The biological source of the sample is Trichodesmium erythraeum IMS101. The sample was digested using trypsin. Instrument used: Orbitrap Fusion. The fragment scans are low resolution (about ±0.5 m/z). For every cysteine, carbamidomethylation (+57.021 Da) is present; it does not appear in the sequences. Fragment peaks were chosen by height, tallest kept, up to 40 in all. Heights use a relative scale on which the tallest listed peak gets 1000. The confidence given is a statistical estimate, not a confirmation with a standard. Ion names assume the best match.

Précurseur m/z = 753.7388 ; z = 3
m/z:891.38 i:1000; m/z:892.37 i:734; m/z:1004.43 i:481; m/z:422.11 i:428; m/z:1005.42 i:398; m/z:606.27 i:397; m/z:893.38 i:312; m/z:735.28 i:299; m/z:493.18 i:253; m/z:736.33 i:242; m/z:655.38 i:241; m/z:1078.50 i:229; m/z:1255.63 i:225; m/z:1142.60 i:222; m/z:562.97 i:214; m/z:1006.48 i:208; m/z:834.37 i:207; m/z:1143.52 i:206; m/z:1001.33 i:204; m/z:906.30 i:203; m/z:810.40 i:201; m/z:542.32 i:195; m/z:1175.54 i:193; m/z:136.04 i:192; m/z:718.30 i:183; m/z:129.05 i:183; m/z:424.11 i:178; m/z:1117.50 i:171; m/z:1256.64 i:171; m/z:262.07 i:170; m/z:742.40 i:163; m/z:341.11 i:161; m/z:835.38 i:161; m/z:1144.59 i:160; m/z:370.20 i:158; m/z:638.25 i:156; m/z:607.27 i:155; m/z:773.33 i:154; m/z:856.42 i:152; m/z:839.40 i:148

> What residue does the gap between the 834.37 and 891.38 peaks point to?
The peaks are 57.01 apart, matching glycine (G) with residue mass 57.02.

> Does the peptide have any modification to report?
No, nothing to report.

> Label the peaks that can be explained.
* 262.07 = y2 +DK
* 422.11 = y3 +C
* 493.18 = y4 +A
* 606.27 = y5 +L
* 735.28 = y6 +E
* 834.37 = y7 +V
* 891.38 = y8 +G
* 1004.43 = y9 +L
* 1117.50 = y10 +I
* 638.25 = y12^2 +TG
* 370.20 = b3 +KIQ
* 542.32 = b5 +AT
* 655.38 = b6 +L
* 742.40 = b7 +S
* 856.42 = b8 +N
* 1142.60 = b11 +QTG
* 1255.63 = b12 +I
* 129.05 = y1-18
* 718.30 = y6-17
* 839.40 = b8-17
* 562.97 = b11-18^2
* 607.27 = y5 iso1
* 892.37 = y8 iso1
* 1256.64 = b12 iso1

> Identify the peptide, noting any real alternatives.
KIQATLSNQTGILGVELACDK, probability 99%

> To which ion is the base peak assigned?
m/z 891.38 represents y8, namely the last 8 residues (GVELACDK), charge 1+.

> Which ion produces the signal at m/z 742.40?
m/z: 742.40 | Ion: b7 | Description: the first 7 residues (KIQATLS), charge 1+

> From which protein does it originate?
Cyanophycin synthetase (Tery_1965, Q113V7), residues 200 to 220.

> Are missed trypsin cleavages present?
1 (after K1).